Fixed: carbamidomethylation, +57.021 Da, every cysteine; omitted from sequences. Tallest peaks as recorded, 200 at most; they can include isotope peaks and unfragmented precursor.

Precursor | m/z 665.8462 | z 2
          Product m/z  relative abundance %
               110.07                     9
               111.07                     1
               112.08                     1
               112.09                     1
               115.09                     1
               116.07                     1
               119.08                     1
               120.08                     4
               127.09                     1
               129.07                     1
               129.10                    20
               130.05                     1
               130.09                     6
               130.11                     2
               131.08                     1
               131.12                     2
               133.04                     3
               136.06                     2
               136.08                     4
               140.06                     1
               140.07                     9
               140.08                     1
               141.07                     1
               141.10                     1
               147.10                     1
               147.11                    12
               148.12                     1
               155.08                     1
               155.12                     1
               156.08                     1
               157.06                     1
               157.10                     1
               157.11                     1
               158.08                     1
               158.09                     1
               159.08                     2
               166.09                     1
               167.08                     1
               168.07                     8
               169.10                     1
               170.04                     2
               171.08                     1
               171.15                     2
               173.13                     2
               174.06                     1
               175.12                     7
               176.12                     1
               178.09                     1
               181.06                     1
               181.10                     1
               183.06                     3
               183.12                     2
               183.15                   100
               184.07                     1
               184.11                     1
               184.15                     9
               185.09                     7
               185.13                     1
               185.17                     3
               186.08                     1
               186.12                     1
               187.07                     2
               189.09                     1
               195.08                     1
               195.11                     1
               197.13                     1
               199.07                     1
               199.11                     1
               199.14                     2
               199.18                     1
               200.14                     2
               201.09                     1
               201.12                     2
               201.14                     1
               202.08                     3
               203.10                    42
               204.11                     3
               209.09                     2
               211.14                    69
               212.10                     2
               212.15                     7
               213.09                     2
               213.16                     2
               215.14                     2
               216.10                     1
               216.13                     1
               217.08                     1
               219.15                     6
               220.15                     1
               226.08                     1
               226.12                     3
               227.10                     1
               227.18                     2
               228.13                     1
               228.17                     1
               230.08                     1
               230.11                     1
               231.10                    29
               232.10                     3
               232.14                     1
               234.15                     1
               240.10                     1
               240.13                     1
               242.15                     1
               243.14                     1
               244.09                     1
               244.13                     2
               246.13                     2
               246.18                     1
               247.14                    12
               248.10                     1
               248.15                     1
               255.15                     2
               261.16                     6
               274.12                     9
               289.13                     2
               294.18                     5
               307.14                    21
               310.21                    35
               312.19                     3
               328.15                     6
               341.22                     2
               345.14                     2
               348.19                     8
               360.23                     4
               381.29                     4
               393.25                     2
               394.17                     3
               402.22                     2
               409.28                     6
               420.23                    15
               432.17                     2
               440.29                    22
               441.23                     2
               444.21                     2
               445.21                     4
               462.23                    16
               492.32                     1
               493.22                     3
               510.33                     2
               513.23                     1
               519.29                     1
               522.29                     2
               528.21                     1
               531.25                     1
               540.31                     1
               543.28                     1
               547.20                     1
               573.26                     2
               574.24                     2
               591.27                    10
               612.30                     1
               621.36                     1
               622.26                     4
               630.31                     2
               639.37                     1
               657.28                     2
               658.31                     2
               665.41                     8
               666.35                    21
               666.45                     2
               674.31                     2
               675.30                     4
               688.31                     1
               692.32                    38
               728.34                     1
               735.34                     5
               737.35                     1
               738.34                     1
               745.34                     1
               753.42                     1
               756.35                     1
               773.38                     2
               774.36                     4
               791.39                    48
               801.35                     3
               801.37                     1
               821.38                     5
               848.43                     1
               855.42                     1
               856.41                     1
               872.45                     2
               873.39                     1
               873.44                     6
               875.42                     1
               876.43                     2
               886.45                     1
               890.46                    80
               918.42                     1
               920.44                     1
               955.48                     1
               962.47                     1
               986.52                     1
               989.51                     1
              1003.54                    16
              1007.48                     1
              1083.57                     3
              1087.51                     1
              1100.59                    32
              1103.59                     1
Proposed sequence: TEPIVVTENSNK
Estimated confidence: 99%
PTMs: none | Chemical formula: C56H95N15O22 | Theoretical neutral mass: 1329.6776 Da | Mass error: +0.2 ppm | Bond coverage: 10 of 11 | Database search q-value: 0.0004
Fragment annotation: 129.10 y1-18, 130.09 y1-17, 130.11 y1-18 iso1, 147.11 y1, 148.12 y1 iso1, 171.15 int. VV-28, 173.13 int. VT-28, 183.15 int. PI-28, 184.07 int. NS-18, 184.15 int. PI-28 iso1, 185.17 int. IV-28, 199.11 int. EP-28, 199.14 int. VV, 201.12 int. VT, 202.08 int. NS, 203.10 a2, 204.11 a2 iso1, 211.14 int. PI, 212.15 int. PI iso1, 213.09 b2-18, 213.16 int. IV, 216.10 int. EN-28, 226.08 int. EN-18, 227.10 int. EP, 231.10 b2, 232.10 b2 iso1, 244.09 int. EN, 244.13 y2-17, 261.16 y2, 310.21 int. PIV, 328.15 b3, 345.14 int. TEN, 348.19 y3, 409.28 int. PIVV, 432.17 int. TENS, 441.23 b4, 445.21 y4-17, 462.23 y4, 510.33 int. PIVVT, 522.29 b5-18, 540.31 b5, 573.26 y5-18, 574.24 y5-17, 591.27 y5, 621.36 b6-18, 639.37 b6, 674.31 y6-18, 675.30 y6-17, 692.32 y6, 773.38 y7-18, 774.36 y7-17, 791.39 y7, 872.45 y8-18, 873.44 y8-17, 890.46 y8, 986.52 y9-17, 1003.54 y9, 1083.57 y10-17, 1100.59 y10

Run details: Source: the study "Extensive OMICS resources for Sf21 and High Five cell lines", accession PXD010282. The study covers Spodoptera frugiperda and Trichoplusia ni. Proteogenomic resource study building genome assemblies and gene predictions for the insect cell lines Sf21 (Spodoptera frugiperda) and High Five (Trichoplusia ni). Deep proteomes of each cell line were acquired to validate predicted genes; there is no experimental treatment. Sample conditions: strain: Sf21; material: cells; extract: tryptic peptides, high pH reversed-phase prefractionated; method: MaxQuant Andromeda peak list, HCD FTMS. The proteins were cleaved with trypsin. The software merged each recognised isotope cluster into one peak at charge 1.